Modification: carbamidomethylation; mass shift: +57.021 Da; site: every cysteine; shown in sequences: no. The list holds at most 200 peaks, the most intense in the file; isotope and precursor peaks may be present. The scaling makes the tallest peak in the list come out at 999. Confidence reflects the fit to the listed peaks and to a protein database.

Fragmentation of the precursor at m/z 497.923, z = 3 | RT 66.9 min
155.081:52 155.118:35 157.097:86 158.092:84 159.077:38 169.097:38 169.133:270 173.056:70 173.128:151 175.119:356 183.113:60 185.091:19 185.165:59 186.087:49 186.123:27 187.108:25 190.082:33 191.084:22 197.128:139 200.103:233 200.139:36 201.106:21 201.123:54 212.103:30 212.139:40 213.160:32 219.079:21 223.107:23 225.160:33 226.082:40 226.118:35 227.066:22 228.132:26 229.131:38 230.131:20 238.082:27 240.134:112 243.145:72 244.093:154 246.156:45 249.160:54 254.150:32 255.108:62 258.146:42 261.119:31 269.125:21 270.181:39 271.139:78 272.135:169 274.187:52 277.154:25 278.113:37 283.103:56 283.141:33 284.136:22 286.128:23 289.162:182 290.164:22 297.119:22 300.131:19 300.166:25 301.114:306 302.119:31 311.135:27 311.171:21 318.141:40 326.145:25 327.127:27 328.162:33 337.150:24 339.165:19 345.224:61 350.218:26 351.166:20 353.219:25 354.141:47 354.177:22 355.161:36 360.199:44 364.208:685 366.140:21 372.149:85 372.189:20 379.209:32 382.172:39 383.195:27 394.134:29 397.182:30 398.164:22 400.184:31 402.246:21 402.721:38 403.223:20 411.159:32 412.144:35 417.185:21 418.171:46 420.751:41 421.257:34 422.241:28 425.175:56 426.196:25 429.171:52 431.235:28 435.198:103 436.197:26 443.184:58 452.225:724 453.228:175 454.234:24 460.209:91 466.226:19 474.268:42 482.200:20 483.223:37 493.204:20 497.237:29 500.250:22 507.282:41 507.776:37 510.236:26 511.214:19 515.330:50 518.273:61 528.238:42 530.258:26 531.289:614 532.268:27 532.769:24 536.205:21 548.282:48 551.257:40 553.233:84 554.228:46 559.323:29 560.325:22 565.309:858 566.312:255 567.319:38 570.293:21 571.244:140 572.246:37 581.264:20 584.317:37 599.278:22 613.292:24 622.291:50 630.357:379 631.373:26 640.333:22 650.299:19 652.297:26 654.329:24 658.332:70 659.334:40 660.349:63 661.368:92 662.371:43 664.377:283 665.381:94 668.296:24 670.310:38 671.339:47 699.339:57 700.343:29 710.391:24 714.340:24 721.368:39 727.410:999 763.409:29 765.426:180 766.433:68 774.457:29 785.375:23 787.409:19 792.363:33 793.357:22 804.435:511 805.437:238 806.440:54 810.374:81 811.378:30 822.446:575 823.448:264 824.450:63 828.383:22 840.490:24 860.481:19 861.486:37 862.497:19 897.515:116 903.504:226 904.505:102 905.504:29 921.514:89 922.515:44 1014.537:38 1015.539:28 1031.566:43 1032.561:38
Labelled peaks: {"175.119": "y_1 +R", "289.162": "y_2 +N", "452.225": "y_3 +Y", "565.309": "y_4 +L", "664.377": "y_5 +V", "765.426": "y_6 +T", "822.446": "y_7 +G", "921.514": "y_8 +V", "200.103": "b_3 +AAG", "271.139": "b_4 +A", "328.162": "b_5 +G", "443.184": "b_6 +D", "571.244": "b_7 +Q", "670.310": "b_8 +V", "828.383": "b_10 +GT", "158.092": "y_1-NH3", "272.135": "y_2-NH3", "435.198": "y_3-NH3", "548.282": "y_4-NH3", "804.435": "y_7-H2O", "402.721": "y_7-H2O++", "903.504": "y_8-H2O", "1031.566": "y_9-H2O", "425.175": "b_6-H2O", "553.233": "b_7-H2O", "810.374": "b_10-H2O", "243.145": "a_4", "300.166": "a_5", "159.077": "int. GT", "173.056": "int. GD", "173.128": "int. TV-CO", "183.113": "int. TV-H2O", "185.165": "int. VL-CO", "186.087": "int. GAG", "200.139": "int. QV-CO", "201.123": "int. TV", "213.160": "int. VL", "228.132": "int. QV", "240.134": "int. VGT-H2O", "244.093": "int. DQ", "249.160": "int. LY-CO", "258.146": "int. VGT", "277.154": "int. LY", "278.113": "int. YN", "301.114": "int. GDQ", "372.149": "int. AGDQ", "400.184": "int. GDQV", "201.106": "b_3 13C", "290.164": "y_2 13C", "302.119": "int. GDQ 13C", "403.223": "y_7-H2O++ 13C", "436.197": "y_3-NH3 13C", "453.228": "y_3 13C", "454.234": "y_3 13C2", "566.312": "y_4 13C", "567.319": "y_4 13C2", "572.246": "b_7 13C", "665.381": "y_5 13C", "766.433": "y_6 13C", "805.437": "y_7-H2O 13C", "806.440": "y_7-H2O 13C2", "811.378": "b_10-H2O 13C", "823.448": "y_7 13C", "824.450": "y_7 13C2", "904.505": "y_8-H2O 13C", "905.504": "y_8-H2O 13C2", "922.515": "y_8 13C", "1032.561": "y_9-H2O 13C"}
Putative peptide: AAGAGDQVGTVLYNR
Match probability: 0.99
Other candidates: none in contention
Elemental formula: C63H102N20O22
Explained intensity: 54%
Source protein: Branched-chain amino acid ABC transporter, periplasmic branched-chain amino acid binding protein, putative (SPO3291, Q5LNC1)
Residues: 297-311
Organism: Ruegeria pomeroyi
Precursor neutral mass: 1490.747 Da
Residues the ladder does not order: A1-G3
Probable co-eluting peptide: VGLPVGEVAR, charge 2, m/z 498.80; its peaks: b_2 157.097, y_2 246.156, b_3 270.181, y_3 345.224, y_4 474.268, y_5 531.289, y_6 630.357, y_7 727.410, y_8 840.490, y_9 897.515

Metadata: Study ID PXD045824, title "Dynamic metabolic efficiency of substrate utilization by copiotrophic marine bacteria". Organisms in this study: Alteromonas macleodii and Ruegeria pomeroyi DSS-3. Conditions of this sample: strain: DSS-3; material: cells; medium: glucose + acetate. The proteins had been digested by trypsin. Acquisition was done on Orbitrap Fusion.